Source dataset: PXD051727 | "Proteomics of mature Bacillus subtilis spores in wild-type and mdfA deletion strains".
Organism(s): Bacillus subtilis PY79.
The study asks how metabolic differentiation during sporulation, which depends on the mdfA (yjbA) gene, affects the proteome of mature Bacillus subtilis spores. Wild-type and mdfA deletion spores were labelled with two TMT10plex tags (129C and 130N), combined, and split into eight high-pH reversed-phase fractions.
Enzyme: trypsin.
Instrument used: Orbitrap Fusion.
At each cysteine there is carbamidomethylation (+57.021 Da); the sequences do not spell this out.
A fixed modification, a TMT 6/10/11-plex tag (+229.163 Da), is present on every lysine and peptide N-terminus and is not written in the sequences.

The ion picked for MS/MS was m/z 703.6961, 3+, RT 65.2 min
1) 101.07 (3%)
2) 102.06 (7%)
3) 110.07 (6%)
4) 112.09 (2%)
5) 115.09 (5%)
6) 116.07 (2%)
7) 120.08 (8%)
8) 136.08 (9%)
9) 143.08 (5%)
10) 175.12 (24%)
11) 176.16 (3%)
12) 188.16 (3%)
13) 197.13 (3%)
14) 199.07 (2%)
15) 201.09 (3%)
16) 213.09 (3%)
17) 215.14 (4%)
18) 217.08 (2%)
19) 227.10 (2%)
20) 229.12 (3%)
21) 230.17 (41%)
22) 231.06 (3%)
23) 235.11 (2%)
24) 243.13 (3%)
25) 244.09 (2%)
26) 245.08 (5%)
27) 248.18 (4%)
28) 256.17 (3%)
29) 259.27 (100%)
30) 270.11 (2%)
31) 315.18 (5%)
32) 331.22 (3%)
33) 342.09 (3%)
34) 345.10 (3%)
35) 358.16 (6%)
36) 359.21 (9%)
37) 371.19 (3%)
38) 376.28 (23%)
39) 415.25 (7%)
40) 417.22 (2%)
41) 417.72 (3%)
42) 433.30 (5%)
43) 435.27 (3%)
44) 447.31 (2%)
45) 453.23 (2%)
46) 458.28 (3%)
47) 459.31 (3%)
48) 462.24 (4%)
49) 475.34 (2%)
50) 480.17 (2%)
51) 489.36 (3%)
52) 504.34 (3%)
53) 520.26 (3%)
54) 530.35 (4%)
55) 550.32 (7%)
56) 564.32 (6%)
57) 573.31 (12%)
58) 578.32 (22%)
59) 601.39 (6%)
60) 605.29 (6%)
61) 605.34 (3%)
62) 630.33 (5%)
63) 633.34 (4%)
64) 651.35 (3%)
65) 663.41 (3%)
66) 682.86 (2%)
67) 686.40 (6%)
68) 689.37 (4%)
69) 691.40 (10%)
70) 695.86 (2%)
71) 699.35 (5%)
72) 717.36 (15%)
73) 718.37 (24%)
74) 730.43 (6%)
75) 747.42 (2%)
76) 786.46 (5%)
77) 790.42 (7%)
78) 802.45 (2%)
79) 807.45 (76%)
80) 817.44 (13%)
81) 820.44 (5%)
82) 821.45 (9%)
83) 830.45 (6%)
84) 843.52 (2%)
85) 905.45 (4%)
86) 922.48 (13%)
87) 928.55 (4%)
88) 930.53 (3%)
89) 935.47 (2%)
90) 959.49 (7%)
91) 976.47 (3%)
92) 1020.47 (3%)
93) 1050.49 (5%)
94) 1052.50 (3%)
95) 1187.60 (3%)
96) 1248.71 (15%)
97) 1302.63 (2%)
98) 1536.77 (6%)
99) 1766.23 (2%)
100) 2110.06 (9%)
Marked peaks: y1 +R (175.12), y3 +FL (435.27), y4 +E (564.32), y6 +SR (807.45), y7 +N[Deamidated] (922.48), y13 (1536.77), b1 +E (359.21), b2 +V (458.28), b3 +D (573.31), b4 +G (630.33), b5 +S (717.36), b6 +I (830.45), b7 +E (959.49), b9 +LD (1187.60), b10 +N[Deamidated] (1302.63), y6-NH3 (790.42), y7-NH3 (905.45), y7-NH3^2 (453.23), y8-NH3 (1020.47), b5-H2O (699.35), a1 (331.22), a5 (689.37), a6 (802.45), ELD internal (358.16), SREF internal (520.26), E immonium (102.06), R-NH3 immonium (112.09), F immonium (120.08), cleaved tag (230.17)
Suggested sequence: EVDGSIELDN[Deamidated]SREFLR (prob. 99%)
Mods: deamidation on N10
Matched intensity: 39%
Cleavages seen: 12 of 15
Species: Bacillus subtilis
Precursor neutral mass: 2108.066 Da
Order not fixed by the main ion series: L8-D9, S11-R12, F14-L15